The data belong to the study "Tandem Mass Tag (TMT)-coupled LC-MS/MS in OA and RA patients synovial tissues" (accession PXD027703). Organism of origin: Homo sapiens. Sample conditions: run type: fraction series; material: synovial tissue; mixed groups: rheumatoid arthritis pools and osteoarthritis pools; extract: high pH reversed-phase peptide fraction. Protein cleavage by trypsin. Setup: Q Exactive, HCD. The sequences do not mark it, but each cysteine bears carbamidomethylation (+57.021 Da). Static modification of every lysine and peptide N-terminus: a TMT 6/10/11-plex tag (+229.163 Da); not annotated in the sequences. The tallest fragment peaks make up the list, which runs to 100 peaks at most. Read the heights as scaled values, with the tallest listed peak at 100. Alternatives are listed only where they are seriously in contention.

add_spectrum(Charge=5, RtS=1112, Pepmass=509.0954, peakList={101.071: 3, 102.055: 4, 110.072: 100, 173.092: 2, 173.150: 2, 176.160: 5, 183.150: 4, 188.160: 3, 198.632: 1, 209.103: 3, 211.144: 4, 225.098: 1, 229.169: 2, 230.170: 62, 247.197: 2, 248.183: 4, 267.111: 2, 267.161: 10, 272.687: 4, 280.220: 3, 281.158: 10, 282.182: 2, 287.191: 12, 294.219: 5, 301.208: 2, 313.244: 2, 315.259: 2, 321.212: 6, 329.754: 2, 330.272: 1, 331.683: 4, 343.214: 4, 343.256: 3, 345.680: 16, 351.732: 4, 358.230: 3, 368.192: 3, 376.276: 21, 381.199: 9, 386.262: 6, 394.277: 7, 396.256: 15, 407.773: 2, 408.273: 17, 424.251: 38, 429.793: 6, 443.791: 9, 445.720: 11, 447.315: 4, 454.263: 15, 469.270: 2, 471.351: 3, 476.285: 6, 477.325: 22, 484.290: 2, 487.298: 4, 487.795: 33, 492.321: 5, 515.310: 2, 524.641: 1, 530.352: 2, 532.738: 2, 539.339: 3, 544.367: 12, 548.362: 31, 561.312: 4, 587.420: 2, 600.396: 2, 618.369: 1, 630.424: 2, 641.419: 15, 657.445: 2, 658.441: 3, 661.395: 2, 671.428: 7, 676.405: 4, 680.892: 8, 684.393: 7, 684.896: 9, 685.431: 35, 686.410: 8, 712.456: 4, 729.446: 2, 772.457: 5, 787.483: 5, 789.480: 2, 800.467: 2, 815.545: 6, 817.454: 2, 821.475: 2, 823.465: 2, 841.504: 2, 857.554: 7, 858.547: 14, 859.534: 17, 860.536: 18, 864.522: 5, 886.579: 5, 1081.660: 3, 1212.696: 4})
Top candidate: GHHEAEIKPLAQSHATK (prob. 70%); else GHHEAELKPLAQSHATK (prob. 25%)
Mass alone cannot separate the I and L versions.
Fragment assignments, taking the likeliest candidate: imm Q (101.071) | imm E (102.055) | imm H (110.072) | AT internal (173.092) | PL-CO internal (183.150) | HA internal (209.103) | PL internal (211.144) | SH internal (225.098) | cleaved tag (230.170) | HE internal (267.111) | b3++ (281.158) | PLA internal (282.182) | b1 (287.191) | y4++ (343.214) | b4++ (345.680) | y1 (376.276) | b5++ (381.199) | a2 (396.256) | b2 (424.251) | b6++ (445.720) | b8+++ (454.263) | IK internal (471.351) | y2 (477.325) | y3-H2O (530.352) | y3 (548.362) | b3 (561.312) | EIK internal (600.396) | AEIK internal (671.428) | b8++ (680.892) | y5 (772.457) | b11++ (821.475)